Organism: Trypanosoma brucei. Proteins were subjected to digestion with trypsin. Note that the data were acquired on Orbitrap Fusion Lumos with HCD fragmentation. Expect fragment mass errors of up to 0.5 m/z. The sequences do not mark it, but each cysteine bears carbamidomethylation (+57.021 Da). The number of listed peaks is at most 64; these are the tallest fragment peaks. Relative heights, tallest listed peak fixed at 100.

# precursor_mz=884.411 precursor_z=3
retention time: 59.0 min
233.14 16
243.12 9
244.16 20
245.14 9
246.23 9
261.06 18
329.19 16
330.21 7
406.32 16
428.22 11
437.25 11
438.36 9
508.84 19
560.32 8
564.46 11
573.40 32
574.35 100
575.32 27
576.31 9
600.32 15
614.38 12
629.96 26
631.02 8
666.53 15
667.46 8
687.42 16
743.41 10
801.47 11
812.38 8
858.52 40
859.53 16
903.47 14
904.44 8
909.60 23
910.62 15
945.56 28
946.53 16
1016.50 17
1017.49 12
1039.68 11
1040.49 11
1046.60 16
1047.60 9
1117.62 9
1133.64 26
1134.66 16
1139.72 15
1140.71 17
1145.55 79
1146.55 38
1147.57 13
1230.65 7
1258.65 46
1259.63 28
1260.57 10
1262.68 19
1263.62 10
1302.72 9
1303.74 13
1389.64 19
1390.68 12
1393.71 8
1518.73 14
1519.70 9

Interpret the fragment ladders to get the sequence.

The precursor ion (m/z 884.411, charge 3+) has a neutral mass of 2650.211 Da.

From a start of water plus a proton (19.018), the y ions read from the C-terminal end:
y2 246.23: +227.21 = a gap that could be A + R, or K/Q + V, or L/I + N
y3 406.32: +160.09 = C(+57.02)
y5 574.35: +168.03 = a gap that could be A + P
y6 687.42: +113.07 = L/I
y7 801.47: +114.05 = N
y8 858.52: +57.05 = G
y9 945.56: +87.04 = S
y10 1046.60: +101.04 = T
y11 1133.64: +87.04 = S
y12 1262.68: +129.04 = E
y13 1393.71: +131.03 = M
What remains between the final y ion and the whole peptide (MH+)? 1257.51 = a gap that this step does not resolve

b ladder from the N-terminus, baseline proton = 1.007:
b? 614.38: +613.37 = a gap that this step does not resolve
b? 743.41: +129.03 = E
b? 903.47: +160.06 = C(+57.02)
b? 1016.50: +113.03 = L/I
b? 1145.55: +129.05 = E
b? 1258.65: +113.10 = L/I
b? 1389.64: +130.99 = M
b? 1518.73: +129.09 = E

The steps fix <613.37>ECLELMESTSGNL<168.03>C<227.21>, where a mass stands for residues that they leave open. Each L may be isoleucine.

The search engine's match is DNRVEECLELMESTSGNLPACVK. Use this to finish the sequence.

DNRVE weighs 613.282, for the gap of 613.37.
PA weighs 168.090, for the gap of 168.03.
VK weighs 227.163, for the gap of 227.21.
Total: 2650.204 Da calculated, 2650.211 Da from the precursor.

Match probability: 99%
Annotation: 246.23 -> y2 | 406.32 -> y3 | 574.35 -> y5 | 687.42 -> y6 | 801.47 -> y7 | 858.52 -> y8 | 945.56 -> y9 | 1046.60 -> y10 | 1133.64 -> y11 | 1262.68 -> y12 | 1393.71 -> y13 | 243.12 -> b4^2+ | 614.38 -> b5 | 743.41 -> b6 | 903.47 -> b7 | 1016.50 -> b8 | 508.84 -> b8^2+ | 1145.55 -> b9 | 573.40 -> b9^2+ | 1258.65 -> b10 | 629.96 -> b10^2+ | 1389.64 -> b11 | 1518.73 -> b12 | 1039.68 -> b18^2+ | 1230.65 -> a10 | 575.32 -> y5 isotope | 859.53 -> y8 isotope | 904.44 -> b7 isotope | 946.53 -> y9 isotope | 1017.49 -> b8 isotope | 1047.60 -> y10 isotope | 1134.66 -> y11 isotope | 1146.55 -> b9 isotope | 1259.63 -> b10 isotope | 1263.62 -> y12 isotope | 1390.68 -> b11 isotope | 1519.70 -> b12 isotope